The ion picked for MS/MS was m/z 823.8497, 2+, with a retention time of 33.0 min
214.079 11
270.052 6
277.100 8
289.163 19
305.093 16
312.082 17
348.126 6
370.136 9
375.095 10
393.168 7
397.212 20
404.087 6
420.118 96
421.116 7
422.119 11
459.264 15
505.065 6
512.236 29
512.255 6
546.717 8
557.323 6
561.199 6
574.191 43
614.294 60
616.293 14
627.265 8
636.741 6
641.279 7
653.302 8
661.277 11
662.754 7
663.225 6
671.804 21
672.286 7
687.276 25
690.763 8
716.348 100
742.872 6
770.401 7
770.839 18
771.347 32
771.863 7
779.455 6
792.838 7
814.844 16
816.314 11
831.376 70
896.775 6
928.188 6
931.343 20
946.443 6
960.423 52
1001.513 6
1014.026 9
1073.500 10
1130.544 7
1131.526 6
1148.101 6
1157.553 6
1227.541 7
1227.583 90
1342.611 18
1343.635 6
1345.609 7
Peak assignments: 289.163 is y2 | 459.264 is y4 | 716.348 is y6 | 831.376 is y7 | 960.423 is y8 | 1073.500 is y9 | 1130.544 is y10 | 1227.583 is y11 | 614.294 is y11(2+) | 1342.611 is y12 | 671.804 is y12(2+) | 305.093 is b2 | 420.118 is b3 | 574.191 is b5 | 687.276 is b6 | 816.314 is b7 | 931.343 is b8 | 277.100 is a2 | 814.844 is parent-H2O(2+) | 512.236 is PGLED internal
Hits:
1. (cam)-SC(cam)DPGLEDPC(cam)GLNR - 85%
Modifications: carbamidomethylation on the N-terminus, carbamidomethylation on C2 and carbamidomethylation on C10
Formula: C64H103N21O26S2
Matched intensity: 66%
Cleavages seen: 9 of 13
From protein: Exportin-5 (XPO5, Q9HAV4)
Position in protein: 705-718
Neutral mass: 1645.685 Da

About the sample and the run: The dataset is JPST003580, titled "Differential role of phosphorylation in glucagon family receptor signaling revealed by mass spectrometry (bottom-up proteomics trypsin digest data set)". Material from Homo sapiens was analysed. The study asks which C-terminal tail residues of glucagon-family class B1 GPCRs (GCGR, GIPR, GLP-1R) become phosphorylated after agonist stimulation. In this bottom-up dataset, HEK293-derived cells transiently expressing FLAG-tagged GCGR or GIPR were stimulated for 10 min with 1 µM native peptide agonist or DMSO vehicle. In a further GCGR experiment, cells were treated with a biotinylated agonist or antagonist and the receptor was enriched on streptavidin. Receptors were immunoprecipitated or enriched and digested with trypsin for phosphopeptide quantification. Sample conditions: strain: FreeStyle 293-F; material: cells; treatment: glucagon (1-29); dose: 1 µM; time: 10 min. Proteolytic enzyme: trypsin.